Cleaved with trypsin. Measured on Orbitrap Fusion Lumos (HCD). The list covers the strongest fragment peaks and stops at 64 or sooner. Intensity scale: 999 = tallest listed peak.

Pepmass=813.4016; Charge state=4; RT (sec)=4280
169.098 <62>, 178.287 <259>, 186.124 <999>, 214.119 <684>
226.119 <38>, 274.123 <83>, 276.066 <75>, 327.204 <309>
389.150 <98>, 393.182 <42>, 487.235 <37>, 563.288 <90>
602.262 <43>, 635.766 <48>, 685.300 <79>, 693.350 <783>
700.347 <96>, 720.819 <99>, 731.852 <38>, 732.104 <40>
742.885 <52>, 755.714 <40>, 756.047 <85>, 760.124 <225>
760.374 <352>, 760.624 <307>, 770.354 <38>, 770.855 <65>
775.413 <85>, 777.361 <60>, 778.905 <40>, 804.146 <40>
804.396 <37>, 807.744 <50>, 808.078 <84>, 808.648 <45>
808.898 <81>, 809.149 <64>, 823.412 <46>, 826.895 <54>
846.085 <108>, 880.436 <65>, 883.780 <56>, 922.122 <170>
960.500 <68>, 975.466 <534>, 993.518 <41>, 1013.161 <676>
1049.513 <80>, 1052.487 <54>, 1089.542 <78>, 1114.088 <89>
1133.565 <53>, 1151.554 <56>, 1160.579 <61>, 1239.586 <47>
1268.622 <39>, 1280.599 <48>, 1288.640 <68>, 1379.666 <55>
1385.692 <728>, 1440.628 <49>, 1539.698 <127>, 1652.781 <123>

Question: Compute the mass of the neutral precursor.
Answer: That works out to 3249.577 Da: (m/z − 1.00728) × 4.

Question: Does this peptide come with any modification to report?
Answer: Yes, list carbamidomethylation on C4.

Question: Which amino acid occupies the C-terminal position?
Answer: Residue: lysine (K).

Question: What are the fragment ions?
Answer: y3 (393.182), y5 (563.288), y6 (700.347), y8 (960.500), y9 (1089.542), y10 (1160.579), y12 (1288.640), y13 (1385.692), y13++ (693.350), y14++ (742.885), y21+++ (755.714), y23+++ (807.744), y24++ (1268.622), y24+++ (846.085), y25+++ (883.780), y26+++ (922.122), y27+++ (975.466), y27++++ (731.852), y28+++ (1013.161), y28++++ (760.124), b2 (214.119), b3 (327.204), b4 (487.235), b5 (602.262), a2 (186.124), prec-H2O++++ (808.898), prec-NH3++++ (809.149), int. PGA (226.119), int. IC[Carbamidomethyl] (274.123), int. C[Carbamidomethyl]D (276.066), int. IC[Carbamidomethyl]D (389.150), y27++++ isotope (732.104), y21+++ isotope (756.047), y28++++ isotope (760.374), y28++++ 2nd isotope (760.624), y23+++ isotope (808.078)

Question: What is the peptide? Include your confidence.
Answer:
* NVIC[Carbamidomethyl]DIDGVLMHDNVAVPGAAEFLHGIMDK [99%]